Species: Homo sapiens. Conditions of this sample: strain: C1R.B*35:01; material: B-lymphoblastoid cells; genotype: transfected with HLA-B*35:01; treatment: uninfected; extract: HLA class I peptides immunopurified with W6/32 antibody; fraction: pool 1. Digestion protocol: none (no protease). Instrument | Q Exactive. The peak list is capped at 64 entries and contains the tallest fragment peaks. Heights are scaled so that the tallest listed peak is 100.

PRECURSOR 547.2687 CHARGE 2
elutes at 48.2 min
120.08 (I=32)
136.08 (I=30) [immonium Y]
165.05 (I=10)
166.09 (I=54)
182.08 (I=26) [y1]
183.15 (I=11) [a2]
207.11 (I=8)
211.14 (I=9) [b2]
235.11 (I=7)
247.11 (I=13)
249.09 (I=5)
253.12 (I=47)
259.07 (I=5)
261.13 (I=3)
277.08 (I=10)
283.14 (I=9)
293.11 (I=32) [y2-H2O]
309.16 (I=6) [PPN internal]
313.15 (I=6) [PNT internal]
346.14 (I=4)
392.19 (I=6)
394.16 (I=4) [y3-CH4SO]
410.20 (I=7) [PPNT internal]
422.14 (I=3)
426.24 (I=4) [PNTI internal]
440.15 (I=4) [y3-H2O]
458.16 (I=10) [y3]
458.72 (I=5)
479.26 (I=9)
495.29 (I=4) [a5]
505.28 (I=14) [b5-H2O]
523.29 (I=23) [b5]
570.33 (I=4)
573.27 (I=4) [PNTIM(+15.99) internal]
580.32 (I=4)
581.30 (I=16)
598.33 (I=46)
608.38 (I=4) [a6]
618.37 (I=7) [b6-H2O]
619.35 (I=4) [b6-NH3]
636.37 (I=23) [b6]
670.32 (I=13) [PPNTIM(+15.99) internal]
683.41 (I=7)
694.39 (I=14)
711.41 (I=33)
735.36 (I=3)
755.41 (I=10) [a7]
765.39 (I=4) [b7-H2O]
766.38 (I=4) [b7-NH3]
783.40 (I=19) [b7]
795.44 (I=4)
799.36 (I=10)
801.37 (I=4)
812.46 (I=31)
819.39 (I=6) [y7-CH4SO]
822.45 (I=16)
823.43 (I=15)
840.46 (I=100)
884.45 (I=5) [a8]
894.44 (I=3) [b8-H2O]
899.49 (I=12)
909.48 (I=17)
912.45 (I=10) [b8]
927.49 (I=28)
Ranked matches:
1) LPPNTIM(+15.99)EY	0.99
Precursor error: +6.1 ppm | Explained intensity: 34% | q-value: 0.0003 | Protein: Eukaryotic translation initiation factor 4E type 2 (EIF4E2, O60573) | Location: 206-214 | Measured neutral mass: 1092.523 Da | Order taken from the database: L1-P2, P3-T5
Further peaks fit a co-eluting peptide: QARIEIESF [z=2] - y1 166.09, y2 253.12, b5 598.33, b6 711.41, b7 840.46, b8 927.49